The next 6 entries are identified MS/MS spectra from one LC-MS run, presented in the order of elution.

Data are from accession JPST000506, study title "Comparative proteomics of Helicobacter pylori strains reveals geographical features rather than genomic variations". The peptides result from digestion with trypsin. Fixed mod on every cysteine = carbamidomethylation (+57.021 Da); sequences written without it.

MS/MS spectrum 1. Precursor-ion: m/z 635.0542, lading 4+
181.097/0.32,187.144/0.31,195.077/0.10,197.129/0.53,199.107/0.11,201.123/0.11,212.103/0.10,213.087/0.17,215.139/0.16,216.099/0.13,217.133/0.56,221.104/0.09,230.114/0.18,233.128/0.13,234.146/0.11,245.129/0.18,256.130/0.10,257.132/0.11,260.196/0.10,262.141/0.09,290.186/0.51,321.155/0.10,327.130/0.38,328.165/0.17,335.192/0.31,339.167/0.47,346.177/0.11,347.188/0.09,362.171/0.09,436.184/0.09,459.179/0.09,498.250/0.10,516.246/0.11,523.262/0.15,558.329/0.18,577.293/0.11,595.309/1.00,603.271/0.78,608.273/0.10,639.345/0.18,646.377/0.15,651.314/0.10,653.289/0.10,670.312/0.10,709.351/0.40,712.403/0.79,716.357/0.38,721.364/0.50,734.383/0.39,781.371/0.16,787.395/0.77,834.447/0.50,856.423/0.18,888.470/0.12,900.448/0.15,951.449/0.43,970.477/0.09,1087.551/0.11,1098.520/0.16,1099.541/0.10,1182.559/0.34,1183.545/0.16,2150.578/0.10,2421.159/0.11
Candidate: QLNANENTQITQPDNFNPYTSK
Posterior probability: 90%
Also possible: none found
Modified residues: none
Cleavages seen: 9 of 21
Marked peaks:
y2: 234.15
internal-PDN: 327.13
y3: 335.19
b3-NH3: 339.17
y6-H2O 2+: 346.18
internal-PYT: 362.17
y4: 498.25
b5-H2O: 523.26
y5-H2O: 577.29
y5: 595.31
b6-NH3: 653.29
b6: 670.31
y6: 709.35
y7: 856.42
y8: 970.48
y10: 1182.56

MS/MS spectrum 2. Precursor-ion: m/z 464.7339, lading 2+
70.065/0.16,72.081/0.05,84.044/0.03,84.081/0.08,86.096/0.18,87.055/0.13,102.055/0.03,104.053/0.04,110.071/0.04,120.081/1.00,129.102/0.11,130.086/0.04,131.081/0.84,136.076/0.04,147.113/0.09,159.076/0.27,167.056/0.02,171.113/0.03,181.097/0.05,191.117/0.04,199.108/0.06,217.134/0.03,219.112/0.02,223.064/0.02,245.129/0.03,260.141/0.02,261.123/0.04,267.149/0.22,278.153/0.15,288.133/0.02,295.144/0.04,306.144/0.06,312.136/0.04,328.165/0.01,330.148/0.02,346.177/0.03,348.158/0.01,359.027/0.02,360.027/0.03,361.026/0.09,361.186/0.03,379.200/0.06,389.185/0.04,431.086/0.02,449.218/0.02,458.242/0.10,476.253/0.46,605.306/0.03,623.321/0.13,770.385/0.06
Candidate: SAFFPTMK
Posterior probability: 99%
Also possible: none found
Modified residues: none
Cleavages seen: 6 of 7
Protein match: CvpA family protein (F7218_00235, A0A7K1NYQ1)
Protein's organism: Helicobacter pylori
Marked peaks:
P immonium: 70.07
K-NH3 immonium: 84.08
M immonium: 104.05
F immonium: 120.08
y1-H2O: 129.10
y1-NH3: 130.09
a2: 131.08
y1: 147.11
b2: 159.08
internal-PT-CO: 171.11
internal-PT-H2O: 181.10
internal-AF-CO: 191.12
internal-PT: 199.11
internal-FP-CO: 217.13
internal-AF: 219.11
internal-FP: 245.13
y2-H2O: 260.14
y2-NH3: 261.12
internal-FF-CO: 267.15
y2: 278.15
b3-H2O: 288.13
internal-FF: 295.14
b3: 306.14
internal-PTM-H2O: 312.14
internal-FPT-H2O: 328.17
internal-PTM: 330.15
internal-FPT: 346.18
y3-H2O: 361.19
y3: 379.20
y4-H2O: 458.24
y4: 476.25
y5-H2O: 605.31
y5: 623.32
y6: 770.39

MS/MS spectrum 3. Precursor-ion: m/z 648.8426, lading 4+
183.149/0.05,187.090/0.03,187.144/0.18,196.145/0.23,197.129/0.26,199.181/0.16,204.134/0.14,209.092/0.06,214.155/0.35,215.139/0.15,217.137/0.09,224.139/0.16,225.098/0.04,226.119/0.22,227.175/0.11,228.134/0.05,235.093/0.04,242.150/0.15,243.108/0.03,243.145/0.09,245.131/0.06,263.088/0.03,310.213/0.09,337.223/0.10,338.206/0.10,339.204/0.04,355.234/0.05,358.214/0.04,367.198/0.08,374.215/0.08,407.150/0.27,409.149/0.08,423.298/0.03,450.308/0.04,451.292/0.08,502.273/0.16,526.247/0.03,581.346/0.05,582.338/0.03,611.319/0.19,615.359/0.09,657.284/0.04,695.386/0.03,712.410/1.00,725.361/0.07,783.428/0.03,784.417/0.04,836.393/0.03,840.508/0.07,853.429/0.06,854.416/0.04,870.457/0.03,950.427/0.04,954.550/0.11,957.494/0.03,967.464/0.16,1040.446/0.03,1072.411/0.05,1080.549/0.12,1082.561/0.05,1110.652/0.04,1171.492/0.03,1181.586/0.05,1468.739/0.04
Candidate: QIIIMMASHVNEDGVNKPIQAGAR
Posterior probability: 90%
Also possible: none found
Modified residues: none
Cleavages seen: 11 of 23
Marked peaks:
internal-II-CO: 199.18
a2: 214.16
internal-IM-CO: 217.14
b2-H2O: 224.14
internal-SH: 225.10
internal-II: 227.18
internal-MM-CO: 235.09
b2: 242.15
internal-NK: 243.15
internal-IM: 245.13
internal-MM: 263.09
b3-H2O: 337.22
b3-NH3: 338.21
internal-PIQ: 339.20
b3: 355.23
internal-IIM: 358.21
y4: 374.22
b4-H2O: 450.31
b4-NH3: 451.29
y5: 502.27
b5-H2O: 581.35
b5-NH3: 582.34
b11-NH3 2+: 611.32
y6: 615.36
y7-NH3: 695.39
y7: 712.41
b7-H2O: 783.43
y15 2+: 784.42
y8: 840.51
b8-H2O: 870.46
y9: 954.55
y11: 1110.65
y14: 1468.74
Apparently also in the isolation window: ITLNQNPFYGK (2+, m/z 647.84): y2 204.13, b2 215.14, y3 367.20, y6 725.36, y8 967.46, y9 1080.55

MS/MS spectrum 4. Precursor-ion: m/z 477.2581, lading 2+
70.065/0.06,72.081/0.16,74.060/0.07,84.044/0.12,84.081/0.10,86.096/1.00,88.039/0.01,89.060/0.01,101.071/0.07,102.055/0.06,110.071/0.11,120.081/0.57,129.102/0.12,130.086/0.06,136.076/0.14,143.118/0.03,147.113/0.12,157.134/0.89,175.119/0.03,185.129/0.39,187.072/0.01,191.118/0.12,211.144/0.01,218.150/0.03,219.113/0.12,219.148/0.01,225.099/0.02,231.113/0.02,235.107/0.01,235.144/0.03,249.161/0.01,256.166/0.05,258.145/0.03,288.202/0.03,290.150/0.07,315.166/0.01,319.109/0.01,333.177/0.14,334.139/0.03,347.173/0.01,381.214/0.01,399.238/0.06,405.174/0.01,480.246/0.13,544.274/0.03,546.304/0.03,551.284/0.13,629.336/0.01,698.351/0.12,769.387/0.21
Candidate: ALAFAFGEK
Posterior probability: 99%
Also possible: none found
Modified residues: none
Cleavages seen: 6 of 8
Protein match: Glycerol-3-phosphate dehydrogenase [NAD(P)+] (gpsA, O25614)
Protein's organism: Helicobacter pylori
Marked peaks:
E-H2O immonium: 84.04
K-NH3 immonium: 84.08
L/I immonium: 86.10
E immonium: 102.06
F immonium: 120.08
y1-H2O: 129.10
y1-NH3: 130.09
y1: 147.11
a2: 157.13
b2: 185.13
internal-GE: 187.07
internal-AF-CO: 191.12
internal-AF: 219.11
b3: 256.17
y2-H2O: 258.15
internal-AFA: 290.15
y3-H2O: 315.17
y3: 333.18
internal-FGE: 334.14
internal-AFGE: 405.17
y4: 480.25
y5: 551.28
y6: 698.35
y7: 769.39
Apparently also in the isolation window: RLEFTQLYYAK (3+, m/z 477.93): y2 218.15, y3 381.21, b3 399.24, y4 544.27, b4 546.30

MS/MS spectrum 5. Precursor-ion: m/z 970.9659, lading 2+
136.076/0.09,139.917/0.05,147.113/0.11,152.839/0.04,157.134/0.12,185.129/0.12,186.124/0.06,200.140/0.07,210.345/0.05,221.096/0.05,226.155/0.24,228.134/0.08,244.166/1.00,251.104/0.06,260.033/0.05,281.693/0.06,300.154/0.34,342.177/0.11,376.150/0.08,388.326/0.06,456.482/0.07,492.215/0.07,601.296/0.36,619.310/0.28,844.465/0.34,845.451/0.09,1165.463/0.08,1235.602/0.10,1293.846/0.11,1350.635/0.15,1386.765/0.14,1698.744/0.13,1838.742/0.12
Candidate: ALDYGADDYLPKPYDPK
Posterior probability: 90%
Also possible: none found
Modified residues: none
Cleavages seen: 6 of 16
Protein match: Transcriptional regulatory protein ArsR (arsR, O24973)
Protein's organism: Helicobacter pylori
Marked peaks:
Y immonium: 136.08
y1: 147.11
a2: 157.13
b2: 185.13
y2-H2O: 226.16
y2: 244.17
b3: 300.15
internal-PYD: 376.15
y5-H2O: 601.30
y5: 619.31
y7: 844.47

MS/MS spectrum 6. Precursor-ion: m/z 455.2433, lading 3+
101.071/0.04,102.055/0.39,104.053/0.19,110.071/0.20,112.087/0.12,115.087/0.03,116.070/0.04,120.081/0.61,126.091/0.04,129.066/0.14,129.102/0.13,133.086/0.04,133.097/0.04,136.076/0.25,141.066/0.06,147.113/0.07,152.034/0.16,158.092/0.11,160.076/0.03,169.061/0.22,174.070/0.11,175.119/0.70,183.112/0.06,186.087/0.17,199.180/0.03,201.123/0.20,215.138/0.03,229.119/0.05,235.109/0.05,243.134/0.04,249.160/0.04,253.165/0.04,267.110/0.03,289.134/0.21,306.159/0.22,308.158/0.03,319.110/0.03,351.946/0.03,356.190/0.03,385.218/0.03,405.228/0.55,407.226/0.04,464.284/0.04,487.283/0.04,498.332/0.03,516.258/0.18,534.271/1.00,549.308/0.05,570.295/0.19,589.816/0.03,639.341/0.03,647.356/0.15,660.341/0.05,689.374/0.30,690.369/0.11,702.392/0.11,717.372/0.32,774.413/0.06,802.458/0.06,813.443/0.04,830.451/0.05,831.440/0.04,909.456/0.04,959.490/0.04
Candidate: GQIRDFLEVMR
Posterior probability: 99%
Also possible: none found
Modified residues: none
Cleavages seen: 8 of 10
Marked peaks:
Q immonium: 101.07
E immonium: 102.06
M immonium: 104.05
R-NH3 immonium: 112.09
F immonium: 120.08
a2: 158.09
b2-NH3: 169.06
y1: 175.12
b2: 186.09
internal-EV-CO: 201.12
internal-LE-CO: 215.14
internal-EV: 229.12
internal-LE: 243.13
y2-NH3: 289.13
y2: 306.16
internal-IRD: 385.22
y3: 405.23
y4-H2O: 516.26
y4: 534.27
b5: 570.30
y9 2+: 589.82
y5: 647.36
a6: 689.37
b6: 717.37
a7: 802.46
b7: 830.45
y7: 909.46
b8: 959.49